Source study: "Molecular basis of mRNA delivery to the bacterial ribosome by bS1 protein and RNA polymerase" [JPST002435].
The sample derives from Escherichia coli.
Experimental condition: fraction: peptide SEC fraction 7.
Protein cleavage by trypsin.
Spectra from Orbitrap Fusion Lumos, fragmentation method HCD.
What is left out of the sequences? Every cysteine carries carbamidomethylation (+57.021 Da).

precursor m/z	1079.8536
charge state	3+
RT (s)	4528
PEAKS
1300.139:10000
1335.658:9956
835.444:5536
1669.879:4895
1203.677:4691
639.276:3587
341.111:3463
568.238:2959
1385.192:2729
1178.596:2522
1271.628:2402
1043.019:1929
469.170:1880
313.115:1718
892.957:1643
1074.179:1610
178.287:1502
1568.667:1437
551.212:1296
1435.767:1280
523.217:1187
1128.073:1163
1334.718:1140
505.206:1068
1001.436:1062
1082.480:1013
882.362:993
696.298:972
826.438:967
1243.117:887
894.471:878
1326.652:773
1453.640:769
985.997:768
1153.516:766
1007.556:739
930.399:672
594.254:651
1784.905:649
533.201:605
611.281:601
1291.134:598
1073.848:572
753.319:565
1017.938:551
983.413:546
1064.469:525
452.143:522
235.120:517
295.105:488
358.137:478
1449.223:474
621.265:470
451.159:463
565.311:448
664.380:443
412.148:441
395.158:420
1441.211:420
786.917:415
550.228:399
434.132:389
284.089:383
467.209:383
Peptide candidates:
#1 GD[-18.0106]GEQVAGGETVANWDPHTMPVITEVSGFVR (confidence 50%)
#2 GDGE[-18.0106]QVAGGETVANWDPHTMPVITEVSGFVR (confidence 40%)
Same sequence; the site is what is uncertain.
From protein: DNA-directed RNA polymerase subunit beta' (rpoC, P0A8T8) | Precursor neutral mass: 3236.539 Da
What each peak is under the best match:
PH internal	235.120
D[-18.0106]GE internal	284.089
a4+	313.115
b4+	341.111
D[-18.0106]GEQ internal	412.148
b5-H2O+	451.159
b5-NH3+	452.143
PHTM internal	467.209
b5+	469.170
b6-H2O+	550.228
b6-NH3+	551.212
y5+	565.311
b6+	568.238
a7+	611.281
b7-H2O+	621.265
b7+	639.276
y6+	664.380
b8+	696.298
b9+	753.319
y14++	786.917
y15-H2O++	826.438
y15++	835.444
b10+	882.362
y16++	892.957
y8+	894.471
b11+	983.413
y17++	985.997
y9+	1007.556
b20++	1017.938
y18++	1043.019
b12-H2O+	1064.469
prec-H2O+++	1073.848
prec-NH3+++	1074.179
b12+	1082.480
y20++	1128.073
b13+	1153.516
y21++	1178.596
y11+	1203.677
y22++	1243.117
y23++	1271.628
y24-H2O++	1291.134
y24++	1300.139
y25-H2O++	1326.652
y12+	1334.718
y25++	1335.658
y26++	1385.192
y13+	1435.767
y27++	1449.223
b15+	1453.640
b16+	1568.667
y15+	1669.879
y16+	1784.905